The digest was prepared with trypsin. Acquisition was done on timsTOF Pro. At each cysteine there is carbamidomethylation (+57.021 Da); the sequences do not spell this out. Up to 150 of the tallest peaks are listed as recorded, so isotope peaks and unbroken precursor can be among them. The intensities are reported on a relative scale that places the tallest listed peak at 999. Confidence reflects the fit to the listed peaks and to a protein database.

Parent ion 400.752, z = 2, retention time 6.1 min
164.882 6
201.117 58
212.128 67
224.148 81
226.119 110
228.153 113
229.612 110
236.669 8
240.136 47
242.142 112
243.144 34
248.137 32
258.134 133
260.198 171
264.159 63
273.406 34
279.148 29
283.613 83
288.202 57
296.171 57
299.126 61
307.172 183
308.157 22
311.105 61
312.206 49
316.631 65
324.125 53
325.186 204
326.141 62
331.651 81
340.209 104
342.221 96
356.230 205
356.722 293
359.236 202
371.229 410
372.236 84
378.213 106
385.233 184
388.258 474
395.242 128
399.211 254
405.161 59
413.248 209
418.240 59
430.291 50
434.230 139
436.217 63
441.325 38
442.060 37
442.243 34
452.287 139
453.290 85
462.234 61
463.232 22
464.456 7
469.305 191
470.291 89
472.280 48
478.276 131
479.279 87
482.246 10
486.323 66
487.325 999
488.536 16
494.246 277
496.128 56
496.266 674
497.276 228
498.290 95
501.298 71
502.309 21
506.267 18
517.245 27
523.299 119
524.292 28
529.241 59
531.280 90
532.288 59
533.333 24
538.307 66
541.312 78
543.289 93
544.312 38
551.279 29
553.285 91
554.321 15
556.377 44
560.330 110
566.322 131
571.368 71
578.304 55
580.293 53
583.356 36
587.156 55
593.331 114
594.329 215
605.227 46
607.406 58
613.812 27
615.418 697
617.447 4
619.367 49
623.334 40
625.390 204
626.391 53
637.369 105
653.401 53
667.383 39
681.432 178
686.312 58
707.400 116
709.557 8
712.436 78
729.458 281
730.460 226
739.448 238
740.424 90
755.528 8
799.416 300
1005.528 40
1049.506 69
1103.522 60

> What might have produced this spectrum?
  ANKVQIK, 0.99

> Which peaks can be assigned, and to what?
| m/z | ion |
|---|---|
| 260.20 | y2 |
| 388.26 | y3 |
| 487.33 | y4 |
| 615.42 | y5 |
| 729.46 | y6 |
| 413.25 | b4 |
| 541.31 | b5 |
| 371.23 | y3-NH3 |
| 470.29 | y4-NH3 |
| 712.44 | y6-NH3 |
| 356.72 | y6-NH3++ |
| 296.17 | b3-H2O |
| 395.24 | b4-H2O |
| 523.30 | b5-H2O |
| 524.29 | b5-NH3 |
| 637.37 | b6-NH3 |
| 356.23 | int. KVQ |
| 372.24 | y3-NH3 iso1 |
| 730.46 | y6 iso1 |